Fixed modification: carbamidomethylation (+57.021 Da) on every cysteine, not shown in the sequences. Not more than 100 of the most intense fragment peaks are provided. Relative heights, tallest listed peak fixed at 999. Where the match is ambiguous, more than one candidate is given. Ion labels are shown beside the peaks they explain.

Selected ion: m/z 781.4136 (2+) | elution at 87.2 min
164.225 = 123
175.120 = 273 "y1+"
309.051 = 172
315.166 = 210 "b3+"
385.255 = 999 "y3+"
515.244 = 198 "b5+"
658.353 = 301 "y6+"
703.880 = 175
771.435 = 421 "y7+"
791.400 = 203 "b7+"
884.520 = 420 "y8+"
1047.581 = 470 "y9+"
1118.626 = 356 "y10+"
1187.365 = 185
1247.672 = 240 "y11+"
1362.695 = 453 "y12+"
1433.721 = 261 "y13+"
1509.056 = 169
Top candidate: KADEAYLITGDPIR (99%)
Formula: C69H112N18O23; Monoisotopic mass: 1560.8148 Da; Mass error: -1.4 ppm; Intensity explained: 85%; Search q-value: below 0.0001; Protein match: Biotin carboxylase (accC2, O67449); Position in protein: 44-57; Species: Aquifex aeolicus; Residues whose order the peaks leave open: T9-D11, P12-I13

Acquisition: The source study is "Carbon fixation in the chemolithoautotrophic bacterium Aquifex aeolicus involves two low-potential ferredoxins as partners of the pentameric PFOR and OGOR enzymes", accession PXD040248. The sample was sourced from Aquifex aeolicus. The sample: strain: VF5; material: cells; medium: SME mineral medium with H2/CO2 and thiosulfate; time: late exponential phase; extract: soluble fraction. Proteins were digested with trypsin. The instrument in this experiment was Q Exactive; ions were fragmented by HCD.